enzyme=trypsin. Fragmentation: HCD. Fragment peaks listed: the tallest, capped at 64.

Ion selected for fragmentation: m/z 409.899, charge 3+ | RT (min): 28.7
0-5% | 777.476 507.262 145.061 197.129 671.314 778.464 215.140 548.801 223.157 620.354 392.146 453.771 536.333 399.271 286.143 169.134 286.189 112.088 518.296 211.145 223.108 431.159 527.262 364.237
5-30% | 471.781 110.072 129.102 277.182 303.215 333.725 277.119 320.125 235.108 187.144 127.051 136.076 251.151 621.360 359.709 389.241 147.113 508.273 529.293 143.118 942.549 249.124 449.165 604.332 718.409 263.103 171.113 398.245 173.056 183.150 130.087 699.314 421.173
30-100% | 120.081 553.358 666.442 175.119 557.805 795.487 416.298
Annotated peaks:
175.119 → y1 +R
303.215 → y2 +K
416.298 → y3 +L
553.358 → y4 +H
277.182 → y4(2+)
666.442 → y5 +L
333.725 → y5(2+)
795.487 → y6 +E
398.245 → y6(2+)
942.549 → y7 +F
471.781 → y7(2+)
529.293 → y8(2+) +D
557.805 → y9(2+) +G
171.113 → b2 +IG
286.143 → b3 +D
286.189 → y2-NH3
399.271 → y3-NH3
536.333 → y4-NH3
777.476 → y6-H2O
778.464 → y6-NH3
389.241 → y6-H2O(2+)
548.801 → y9-H2O(2+)
143.118 → a2
145.061 → internal-GD-CO
173.056 → internal-GD
223.157 → internal-LH-CO
235.108 → internal-DF-CO
249.124 → internal-FE-CO
251.151 → internal-LH
263.103 → internal-DF
277.119 → internal-FE
320.125 → internal-GDF
364.237 → internal-LHL
392.146 → internal-DFE
449.165 → internal-GDFE
527.262 → internal-FELH
110.072 → immonium H
112.088 → immonium R-NH3
120.081 → immonium F
Proposed sequence: IGDFELHLKR
Confidence: 0.99
Modifications: none | Share of listed intensity explained: 78% | Backbone bonds with an ion: 9 of 9 | Order not fixed by the main ion series: none